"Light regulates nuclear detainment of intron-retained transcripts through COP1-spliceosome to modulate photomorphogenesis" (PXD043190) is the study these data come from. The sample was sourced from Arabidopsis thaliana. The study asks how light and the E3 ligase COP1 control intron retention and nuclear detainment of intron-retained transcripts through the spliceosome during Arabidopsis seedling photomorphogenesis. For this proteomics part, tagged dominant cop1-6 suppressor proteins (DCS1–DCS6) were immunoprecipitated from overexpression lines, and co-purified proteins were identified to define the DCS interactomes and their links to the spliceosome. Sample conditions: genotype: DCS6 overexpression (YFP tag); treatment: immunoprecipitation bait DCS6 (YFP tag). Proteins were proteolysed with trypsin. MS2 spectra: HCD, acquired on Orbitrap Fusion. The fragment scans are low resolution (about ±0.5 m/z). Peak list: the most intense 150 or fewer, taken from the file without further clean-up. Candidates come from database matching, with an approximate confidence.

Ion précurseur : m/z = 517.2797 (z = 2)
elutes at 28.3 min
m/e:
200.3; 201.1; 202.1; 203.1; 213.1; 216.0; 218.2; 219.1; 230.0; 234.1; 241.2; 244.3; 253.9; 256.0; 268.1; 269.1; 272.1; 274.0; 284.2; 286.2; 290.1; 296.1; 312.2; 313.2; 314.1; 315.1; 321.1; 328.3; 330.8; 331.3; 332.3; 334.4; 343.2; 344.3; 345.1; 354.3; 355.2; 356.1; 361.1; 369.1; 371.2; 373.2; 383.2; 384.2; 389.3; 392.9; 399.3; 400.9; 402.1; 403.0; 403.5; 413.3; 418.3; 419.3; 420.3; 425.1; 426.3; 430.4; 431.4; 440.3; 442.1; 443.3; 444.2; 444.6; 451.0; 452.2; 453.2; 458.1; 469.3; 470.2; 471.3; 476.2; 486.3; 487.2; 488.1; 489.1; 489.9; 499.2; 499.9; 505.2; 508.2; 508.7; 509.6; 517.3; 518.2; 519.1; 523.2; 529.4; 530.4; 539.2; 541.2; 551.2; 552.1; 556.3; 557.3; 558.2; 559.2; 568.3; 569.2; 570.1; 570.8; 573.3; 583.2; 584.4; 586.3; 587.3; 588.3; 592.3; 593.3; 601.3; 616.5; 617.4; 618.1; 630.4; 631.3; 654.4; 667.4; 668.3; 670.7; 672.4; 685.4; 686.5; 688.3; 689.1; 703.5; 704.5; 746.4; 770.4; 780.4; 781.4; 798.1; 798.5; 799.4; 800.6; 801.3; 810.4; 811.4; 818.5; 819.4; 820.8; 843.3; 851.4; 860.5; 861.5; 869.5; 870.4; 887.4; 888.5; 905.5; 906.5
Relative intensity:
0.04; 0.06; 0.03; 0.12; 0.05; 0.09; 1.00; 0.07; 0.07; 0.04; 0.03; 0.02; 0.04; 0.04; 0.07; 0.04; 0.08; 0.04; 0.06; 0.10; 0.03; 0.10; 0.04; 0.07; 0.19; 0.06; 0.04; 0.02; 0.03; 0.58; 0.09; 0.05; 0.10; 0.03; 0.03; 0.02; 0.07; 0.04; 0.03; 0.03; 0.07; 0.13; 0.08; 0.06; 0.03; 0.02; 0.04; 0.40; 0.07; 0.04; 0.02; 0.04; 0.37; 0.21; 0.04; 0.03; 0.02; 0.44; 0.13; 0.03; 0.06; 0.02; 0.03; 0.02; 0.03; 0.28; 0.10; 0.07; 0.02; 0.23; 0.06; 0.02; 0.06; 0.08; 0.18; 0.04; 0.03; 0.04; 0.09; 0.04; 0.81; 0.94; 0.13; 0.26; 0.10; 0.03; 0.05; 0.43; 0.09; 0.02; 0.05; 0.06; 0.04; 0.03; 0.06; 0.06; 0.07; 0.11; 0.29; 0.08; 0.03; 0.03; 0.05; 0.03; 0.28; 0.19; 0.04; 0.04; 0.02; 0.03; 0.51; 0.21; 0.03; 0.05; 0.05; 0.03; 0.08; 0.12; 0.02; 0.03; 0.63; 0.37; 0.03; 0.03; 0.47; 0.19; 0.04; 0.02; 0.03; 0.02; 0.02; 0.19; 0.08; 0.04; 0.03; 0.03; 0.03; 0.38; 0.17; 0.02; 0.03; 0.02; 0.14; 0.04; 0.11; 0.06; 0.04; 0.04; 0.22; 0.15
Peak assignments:
218.2	y2
314.1	b3-NH3
331.3	y3
418.3	b4
430.4	y4
431.4	y4 isotope
487.2	b5-H2O
488.1	b5-NH3
489.1	b5-NH3 isotope
505.2	b5
508.7	precursor-H2O^2+
529.4	y5
530.4	y5 isotope
586.3	b6-H2O
616.5	y6
617.4	y6 isotope
685.4	b7-H2O
686.5	b7-H2O isotope
703.5	y7
704.5	y7 isotope
798.5	b8-H2O
799.4	b8-H2O isotope
818.5	y8
819.4	y8 isotope
869.5	b9-H2O
870.4	b9-H2O isotope
905.5	y9
906.5	y9 isotope
Putative IDs: {"QSDSSVVIAK": "very high"}
PTMs: none
Formula: C43H76N12O17
Calculated monoisotopic mass: 1032.5451 Da
Explained intensity: 51%
Cleavages seen: 8 of 9
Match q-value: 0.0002
Neutral mass: 1032.545 Da
Termini: one end was not made by the enzyme